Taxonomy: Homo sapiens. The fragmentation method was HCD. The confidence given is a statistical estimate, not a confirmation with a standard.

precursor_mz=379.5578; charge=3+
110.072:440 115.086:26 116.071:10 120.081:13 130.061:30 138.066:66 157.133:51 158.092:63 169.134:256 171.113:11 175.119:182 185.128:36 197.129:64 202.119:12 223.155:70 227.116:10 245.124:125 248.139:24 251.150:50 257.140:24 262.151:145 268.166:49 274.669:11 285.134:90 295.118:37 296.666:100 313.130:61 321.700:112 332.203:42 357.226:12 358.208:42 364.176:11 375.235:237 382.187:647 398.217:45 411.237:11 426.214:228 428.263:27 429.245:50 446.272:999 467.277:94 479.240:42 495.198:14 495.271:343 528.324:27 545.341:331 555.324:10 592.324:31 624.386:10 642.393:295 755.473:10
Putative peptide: PFHIPVALSR
Certainty: high
Error: +1.2 ppm
Explained intensity: 87%
Bonds covered: 7 of 9
Protein: 3-galactosyl-N-acetylglucosaminide 4-alpha-L-fucosyltransferase FUT3 (FUT3, P21217)
Species: Homo sapiens
Order taken from the database: P1-H3
Explained peaks: 446.272 is y_4, 382.187 is b_3, 110.072 is imm. H, 495.271 is b_4, 545.341 is y_5, 642.393 is y_6, 169.134 is PV-CO internal, 375.235 is y_3, 175.119 is y_1, 262.151 is y_2, 321.700 is y_6++, 296.666 is b_5++, 467.277 is a_4, 285.134 is FH internal, 223.155 is HI-CO internal, 197.129 is PV internal, 158.092 is y_1-NH3, 157.133 is AL-CO internal, 429.245 is y_4-NH3, 251.150 is HI internal, 268.166 is PVA internal, 398.217 is FHI internal, 358.208 is y_3-NH3, 185.128 is AL internal, 592.324 is b_5, 428.263 is y_4-H2O, 248.139 is b_4++, 257.140 is FH-CO internal, 120.081 is imm. F, 357.226 is y_3-H2O, 364.176 is b_3-H2O, 171.113 is VA internal, 227.116 is b_2-H2O, 624.386 is y_6-H2O, 755.473 is y_7